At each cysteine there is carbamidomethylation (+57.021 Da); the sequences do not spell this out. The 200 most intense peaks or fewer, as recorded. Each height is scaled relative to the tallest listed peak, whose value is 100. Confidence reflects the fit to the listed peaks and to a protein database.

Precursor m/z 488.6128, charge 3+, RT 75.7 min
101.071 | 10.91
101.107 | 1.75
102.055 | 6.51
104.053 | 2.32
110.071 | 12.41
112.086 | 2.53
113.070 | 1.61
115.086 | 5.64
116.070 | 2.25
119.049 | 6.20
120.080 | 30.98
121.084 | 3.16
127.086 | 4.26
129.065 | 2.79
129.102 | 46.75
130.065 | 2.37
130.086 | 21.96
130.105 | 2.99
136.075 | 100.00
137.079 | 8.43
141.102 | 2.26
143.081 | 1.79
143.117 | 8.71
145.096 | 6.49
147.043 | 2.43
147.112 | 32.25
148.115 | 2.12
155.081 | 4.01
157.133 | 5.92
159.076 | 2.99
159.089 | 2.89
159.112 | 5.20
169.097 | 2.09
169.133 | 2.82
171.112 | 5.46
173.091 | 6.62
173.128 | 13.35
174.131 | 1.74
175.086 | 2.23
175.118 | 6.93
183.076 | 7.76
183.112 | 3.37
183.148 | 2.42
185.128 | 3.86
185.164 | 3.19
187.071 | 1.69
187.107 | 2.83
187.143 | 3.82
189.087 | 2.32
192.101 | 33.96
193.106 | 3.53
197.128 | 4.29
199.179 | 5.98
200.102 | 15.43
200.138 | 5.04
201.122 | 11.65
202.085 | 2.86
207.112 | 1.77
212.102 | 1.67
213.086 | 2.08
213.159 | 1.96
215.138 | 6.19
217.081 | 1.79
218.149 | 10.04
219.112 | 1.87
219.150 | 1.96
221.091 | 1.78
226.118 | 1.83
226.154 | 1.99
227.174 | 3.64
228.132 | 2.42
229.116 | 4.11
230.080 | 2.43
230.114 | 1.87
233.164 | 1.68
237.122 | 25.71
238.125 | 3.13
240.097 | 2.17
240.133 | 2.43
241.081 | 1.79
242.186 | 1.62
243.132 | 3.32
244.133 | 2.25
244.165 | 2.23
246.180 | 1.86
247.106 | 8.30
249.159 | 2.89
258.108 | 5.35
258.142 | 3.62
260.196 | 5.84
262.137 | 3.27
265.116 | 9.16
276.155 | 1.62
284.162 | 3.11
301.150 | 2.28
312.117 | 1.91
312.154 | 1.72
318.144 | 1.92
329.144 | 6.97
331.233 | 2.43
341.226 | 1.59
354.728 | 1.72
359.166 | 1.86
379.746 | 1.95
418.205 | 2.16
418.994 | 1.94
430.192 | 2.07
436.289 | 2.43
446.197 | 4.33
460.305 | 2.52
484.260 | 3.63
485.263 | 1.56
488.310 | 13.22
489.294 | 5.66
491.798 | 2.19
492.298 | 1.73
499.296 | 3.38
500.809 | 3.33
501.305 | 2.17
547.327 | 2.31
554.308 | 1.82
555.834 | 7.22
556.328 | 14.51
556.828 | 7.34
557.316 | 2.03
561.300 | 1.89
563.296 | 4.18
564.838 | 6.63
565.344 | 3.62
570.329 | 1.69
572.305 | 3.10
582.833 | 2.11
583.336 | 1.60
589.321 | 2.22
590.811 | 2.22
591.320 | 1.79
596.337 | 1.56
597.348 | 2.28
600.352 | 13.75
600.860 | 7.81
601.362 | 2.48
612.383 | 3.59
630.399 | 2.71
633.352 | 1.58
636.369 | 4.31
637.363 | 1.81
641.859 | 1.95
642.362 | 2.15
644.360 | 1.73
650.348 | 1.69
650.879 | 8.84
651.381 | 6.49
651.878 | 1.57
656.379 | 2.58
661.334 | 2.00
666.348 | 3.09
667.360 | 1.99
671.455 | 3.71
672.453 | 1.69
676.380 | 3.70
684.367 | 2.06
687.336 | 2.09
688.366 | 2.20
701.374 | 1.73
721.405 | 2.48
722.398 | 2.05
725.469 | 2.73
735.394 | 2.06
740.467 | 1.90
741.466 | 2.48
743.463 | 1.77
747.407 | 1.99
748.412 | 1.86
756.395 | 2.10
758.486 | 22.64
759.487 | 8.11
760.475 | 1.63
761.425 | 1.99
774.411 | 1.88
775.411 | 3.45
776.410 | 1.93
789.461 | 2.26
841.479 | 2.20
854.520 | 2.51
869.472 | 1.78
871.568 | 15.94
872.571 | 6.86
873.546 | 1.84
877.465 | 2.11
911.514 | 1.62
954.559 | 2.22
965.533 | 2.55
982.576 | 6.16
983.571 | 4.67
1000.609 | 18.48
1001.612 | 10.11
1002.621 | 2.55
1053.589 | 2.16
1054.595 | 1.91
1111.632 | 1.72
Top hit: YTAQEISARILAK - 99%
Modifications: none
Mass error: +1.5 ppm
Matched intensity: 57%
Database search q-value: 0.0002
Observed mass: 1462.817 Da
Residues the ladder does not order: A8-I10
Marked peaks:
* 147.112 = y1
* 218.149 = y2
* 331.233 = y3
* 671.455 = y6
* 758.486 = y7
* 379.746 = y7++
* 871.568 = y8
* 436.289 = y8++
* 1000.609 = y9
* 500.809 = y9++
* 564.838 = y10++
* 600.352 = y11++
* 650.879 = y12++
* 265.116 = b2
* 129.102 = y1-H2O
* 130.086 = y1-NH3
* 200.138 = y2-H2O
* 201.122 = y2-NH3
* 491.798 = y9-H2O++
* 1111.632 = y10-NH3
* 555.834 = y10-H2O++
* 556.328 = y10-NH3++
* 642.362 = y12-NH3++
* 247.106 = b2-H2O
* 318.144 = b3-H2O
* 446.197 = b4-H2O
* 650.348 = b12-H2O++
* 237.122 = a2
* 145.096 = internal-TA-CO
* 155.081 = internal-TA-H2O
* 157.133 = internal-LA-CO
* 159.076 = internal-SA
* 173.091 = internal-TA
* 185.128 = internal-LA
* 199.179 = internal-IL-CO
* 200.102 = internal-AQ
* 215.138 = internal-EI-CO
* 227.174 = internal-IL
* 230.114 = internal-QE-CO
* 240.097 = internal-QE-H2O
* 243.132 = internal-EI
* 258.108 = internal-QE
* 301.150 = internal-TAQ
* 329.144 = internal-AQE
* 341.226 = internal-ARI
* 430.192 = internal-TAQE
* 101.071 = Q immonium
* 101.107 = K immonium
* 102.055 = E immonium
* 112.086 = R-NH3 immonium
* 136.075 = Y immonium
* 130.105 = y1-H2O isotope
* 137.079 = Y immonium isotope
* 148.115 = y1 isotope
* 219.150 = y2 isotope
* 238.125 = a2 isotope
* 492.298 = y9-H2O++ isotope
* 556.828 = y10-NH3++ isotope
* 565.344 = y10++ isotope
* 600.860 = y11++ isotope
* 601.362 = y11++ 2nd isotope
* 651.381 = y12++ isotope
* 651.878 = y12++ 2nd isotope
* 672.453 = y6 isotope
* 759.487 = y7 isotope
* 872.571 = y8 isotope
* 1001.612 = y9 isotope
* 1002.621 = y9 2nd isotope

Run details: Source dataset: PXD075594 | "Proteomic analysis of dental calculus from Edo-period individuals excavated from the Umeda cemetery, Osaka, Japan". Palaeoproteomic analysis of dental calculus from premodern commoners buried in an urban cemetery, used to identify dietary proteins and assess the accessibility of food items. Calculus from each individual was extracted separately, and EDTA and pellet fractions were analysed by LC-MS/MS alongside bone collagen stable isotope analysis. Conditions of this sample: organism: Homo sapiens; material: dental calculus (archaeological). The digestion used trypsin. Spectra were recorded on Q Exactive Plus using HCD fragmentation.